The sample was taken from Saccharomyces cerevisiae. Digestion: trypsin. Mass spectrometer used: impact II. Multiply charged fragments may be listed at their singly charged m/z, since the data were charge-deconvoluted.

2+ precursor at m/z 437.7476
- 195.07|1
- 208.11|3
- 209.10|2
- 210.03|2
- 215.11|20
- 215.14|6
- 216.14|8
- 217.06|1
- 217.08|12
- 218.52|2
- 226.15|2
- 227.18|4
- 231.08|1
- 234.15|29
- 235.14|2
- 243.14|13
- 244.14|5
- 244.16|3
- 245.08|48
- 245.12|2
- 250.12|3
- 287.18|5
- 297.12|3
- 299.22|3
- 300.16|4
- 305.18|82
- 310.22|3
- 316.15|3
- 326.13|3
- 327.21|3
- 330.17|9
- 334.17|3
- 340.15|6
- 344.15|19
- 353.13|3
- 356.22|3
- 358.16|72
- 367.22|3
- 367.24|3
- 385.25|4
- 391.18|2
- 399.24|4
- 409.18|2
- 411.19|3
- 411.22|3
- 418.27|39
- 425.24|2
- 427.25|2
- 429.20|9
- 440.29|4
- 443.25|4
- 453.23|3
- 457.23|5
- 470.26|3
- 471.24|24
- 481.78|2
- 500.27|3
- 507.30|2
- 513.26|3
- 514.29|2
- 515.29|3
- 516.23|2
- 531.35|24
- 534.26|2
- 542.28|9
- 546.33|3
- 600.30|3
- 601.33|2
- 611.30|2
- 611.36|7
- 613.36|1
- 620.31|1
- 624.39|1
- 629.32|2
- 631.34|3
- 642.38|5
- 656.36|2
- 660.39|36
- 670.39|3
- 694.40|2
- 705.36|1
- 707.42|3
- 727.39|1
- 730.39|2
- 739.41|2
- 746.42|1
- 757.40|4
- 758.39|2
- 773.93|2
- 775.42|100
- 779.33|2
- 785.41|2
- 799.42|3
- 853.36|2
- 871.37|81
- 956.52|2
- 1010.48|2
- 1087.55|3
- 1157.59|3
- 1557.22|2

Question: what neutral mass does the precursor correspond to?
873.481 Da. Working: subtract the proton mass 1.00728 from the m/z, then multiply by 2.

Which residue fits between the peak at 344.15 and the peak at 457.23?
Gap: 113.08 | Match: leucine or isoleucine (L/I) | Residue mass: 113.08

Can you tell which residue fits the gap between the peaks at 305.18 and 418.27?
The difference is 113.09, which corresponds to leucine or isoleucine (L/I), residue mass 113.08.

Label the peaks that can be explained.
y2: 234.15
y3: 305.18
y4: 418.27
y5: 531.35
y6: 660.39
y7: 775.42
b2: 215.11
b3: 344.15
b4: 457.23
y2-H2O: 216.14
y3-H2O: 287.18
y6-H2O: 642.38
y7-H2O: 757.40
y7-NH3: 758.39
b3-H2O: 326.13
a3: 316.15
EL-CO internal: 215.14
DE-CO internal: 217.08
LI internal: 227.18
EL internal: 243.14
DE internal: 245.08
DEL-H2O internal: 340.15
ELI internal: 356.22
DEL internal: 358.16
LIAS internal: 385.25
DELI internal: 471.24

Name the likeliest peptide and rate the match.
VDELIASK
Confidence: 0.99

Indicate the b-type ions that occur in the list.
b2, b3 and b4.

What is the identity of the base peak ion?
At m/z 775.42: y7, corresponding to the last 7 residues (DELIASK), charge 1+.

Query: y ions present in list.
y2, y3, y4, y5, y6 and y7.

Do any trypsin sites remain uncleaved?
No, none.